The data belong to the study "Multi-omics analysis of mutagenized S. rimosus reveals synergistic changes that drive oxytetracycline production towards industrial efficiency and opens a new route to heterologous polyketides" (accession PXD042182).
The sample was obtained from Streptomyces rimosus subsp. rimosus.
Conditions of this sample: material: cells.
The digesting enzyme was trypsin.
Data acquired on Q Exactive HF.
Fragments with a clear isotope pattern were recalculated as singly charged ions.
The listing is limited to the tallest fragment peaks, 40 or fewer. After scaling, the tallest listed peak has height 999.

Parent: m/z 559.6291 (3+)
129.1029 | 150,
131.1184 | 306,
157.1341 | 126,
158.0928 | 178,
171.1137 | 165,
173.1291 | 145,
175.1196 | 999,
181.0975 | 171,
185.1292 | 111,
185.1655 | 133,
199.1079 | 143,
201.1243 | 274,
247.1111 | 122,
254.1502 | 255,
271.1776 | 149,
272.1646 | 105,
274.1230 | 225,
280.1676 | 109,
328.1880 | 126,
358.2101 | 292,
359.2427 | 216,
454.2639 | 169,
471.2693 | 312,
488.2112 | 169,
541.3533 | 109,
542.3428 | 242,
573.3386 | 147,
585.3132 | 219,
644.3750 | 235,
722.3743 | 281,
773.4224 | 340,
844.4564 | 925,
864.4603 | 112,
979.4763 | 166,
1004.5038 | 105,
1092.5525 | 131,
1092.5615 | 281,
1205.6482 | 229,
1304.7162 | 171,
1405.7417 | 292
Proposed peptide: SSPTVILDAAHNPAGAR
Confidence in the match: almost certain, 99%
Modified residues: none; Elemental formula: C71H117N23O24; Share of listed intensity explained: 37%; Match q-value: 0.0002; Protein's organism: Streptomyces rimosus
What each peak is:
  158.0928 y1-NH3
  175.1196 y1
  471.2693 y5
  585.3132 b6
  722.3743 y7
  864.4603 y9
  979.4763 y10
  1092.5525 y11
  1092.5615 b11
  1205.6482 y12
  1304.7162 y13
  1405.7417 y14